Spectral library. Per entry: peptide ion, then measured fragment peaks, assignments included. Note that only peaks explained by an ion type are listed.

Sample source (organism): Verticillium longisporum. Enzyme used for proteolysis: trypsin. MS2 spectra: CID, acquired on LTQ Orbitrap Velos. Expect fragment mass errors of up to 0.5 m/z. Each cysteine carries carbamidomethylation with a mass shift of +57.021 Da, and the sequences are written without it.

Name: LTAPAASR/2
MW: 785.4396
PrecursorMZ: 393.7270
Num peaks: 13
175.09 19 y1
187.13 91 a2
215.04 226 b2
251.26 98 y5(2+)
268.24 389 b3-H2O
286.09 76 b3
286.78 266 y6(2+)
365.19 19 b4-H2O
384.70 949 parent-H2O(2+)
387.18 38 y4-NH3
501.23 874 y5
572.31 999 y6
673.26 108 y7
Probability correct: 0.99

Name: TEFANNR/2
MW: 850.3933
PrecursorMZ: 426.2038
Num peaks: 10
203.19 125 a2
231.19 307 b2
311.22 35 y5(2+)
378.18 36 b3
403.30 57 y3
417.38 143 parent-H2O(2+)
449.19 17 b4
474.28 129 y4
621.45 999 y5
622.37 17 y5 13C
Probability correct: 0.98

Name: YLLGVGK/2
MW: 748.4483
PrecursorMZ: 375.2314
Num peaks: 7
249.26 340 a2
277.10 466 b2
360.04 87 y4
390.09 39 b3
473.46 999 y5
474.39 43 y5 13C
586.30 32 y6
Probability correct: 0.98